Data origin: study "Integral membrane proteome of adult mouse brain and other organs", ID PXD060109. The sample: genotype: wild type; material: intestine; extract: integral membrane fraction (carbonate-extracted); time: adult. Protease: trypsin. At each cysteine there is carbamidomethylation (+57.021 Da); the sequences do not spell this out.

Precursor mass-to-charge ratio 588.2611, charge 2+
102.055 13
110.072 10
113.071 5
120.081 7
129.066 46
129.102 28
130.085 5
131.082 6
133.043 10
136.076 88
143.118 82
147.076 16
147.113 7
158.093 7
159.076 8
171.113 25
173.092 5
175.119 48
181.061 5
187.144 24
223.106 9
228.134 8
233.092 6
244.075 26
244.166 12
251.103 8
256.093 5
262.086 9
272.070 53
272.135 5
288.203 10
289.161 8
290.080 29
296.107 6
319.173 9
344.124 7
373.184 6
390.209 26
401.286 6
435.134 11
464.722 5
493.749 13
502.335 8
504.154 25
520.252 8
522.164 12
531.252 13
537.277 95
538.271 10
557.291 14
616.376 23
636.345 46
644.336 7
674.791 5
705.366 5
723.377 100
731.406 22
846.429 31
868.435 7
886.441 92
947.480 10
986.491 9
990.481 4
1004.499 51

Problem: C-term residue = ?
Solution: R, arginine.

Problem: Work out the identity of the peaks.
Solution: 102.06 = a1; 120.08 = F immonium; 133.04 = C(cam) immonium; 136.08 = Y immonium; 158.09 = y1-NH3; 175.12 = y1; 223.11 = int(YS-CO); 233.09 = int(YS-H2O); 251.10 = int(YS); 262.09 = a2; 272.07 = b2-H2O; 272.14 = y2-NH3; 289.16 = y2; 290.08 = b2; 373.18 = y3-NH3; 390.21 = y3; 435.13 = b3-H2O; 520.25 = y4-NH3; 522.16 = b4-H2O; 537.28 = y4; 636.35 = y5; 705.37 = y6-H2O; 723.38 = y6; 868.44 = y7-H2O; 886.44 = y7

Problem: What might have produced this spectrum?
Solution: ECYSVFTNR, very high
Another precursor seems to contribute: GLGTDDNTLIR, charge 2, m/z 587.81; its peaks: 171.11 = b2; 228.13 = b3; 288.20 = y2; 401.29 = y3; 502.34 = y4; 616.38 = y5; 731.41 = y6; 846.43 = y7; 947.48 = y8; 1004.50 = y9